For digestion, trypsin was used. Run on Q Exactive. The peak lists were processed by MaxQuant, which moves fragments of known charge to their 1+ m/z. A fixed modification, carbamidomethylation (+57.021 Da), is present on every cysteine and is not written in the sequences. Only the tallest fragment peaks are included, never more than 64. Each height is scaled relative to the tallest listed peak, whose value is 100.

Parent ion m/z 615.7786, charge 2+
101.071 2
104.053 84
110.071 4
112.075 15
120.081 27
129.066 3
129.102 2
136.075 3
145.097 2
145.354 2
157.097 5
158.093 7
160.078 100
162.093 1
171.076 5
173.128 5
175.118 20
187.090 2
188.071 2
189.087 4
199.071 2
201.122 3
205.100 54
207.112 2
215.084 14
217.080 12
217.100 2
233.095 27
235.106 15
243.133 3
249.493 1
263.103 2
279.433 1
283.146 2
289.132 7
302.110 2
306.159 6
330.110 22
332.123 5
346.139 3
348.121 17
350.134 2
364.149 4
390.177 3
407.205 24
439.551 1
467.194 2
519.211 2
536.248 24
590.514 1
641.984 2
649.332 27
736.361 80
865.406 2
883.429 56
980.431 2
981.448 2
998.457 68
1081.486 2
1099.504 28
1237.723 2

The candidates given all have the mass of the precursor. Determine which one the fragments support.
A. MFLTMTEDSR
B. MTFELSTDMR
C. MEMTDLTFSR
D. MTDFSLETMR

The answer is D.

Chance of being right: 99%
Interpreted peaks:
104.053: imm. M
120.081: imm. F
158.093: y1-NH3
173.128: internal SL-CO
175.118: y1
189.087: internal TD-CO
199.071: internal TD-H2O
201.122: internal SL
205.100: a2
207.112: internal FS-CO
215.084: b2-H2O
217.080: internal TD
233.095: b2
235.106: internal FS
243.133: internal LE
263.103: internal DF
289.132: y2-NH3
306.159: y2
330.110: b3-H2O
332.123: internal DFS-H2O
346.139: internal TDF-H2O
348.121: b3
350.134: internal DFS
364.149: internal TDF
390.177: y3-NH3
407.205: y3
536.248: y4
649.332: y5
736.361: y6
883.429: y7
998.457: y8
1081.486: y9-H2O
1099.504: y9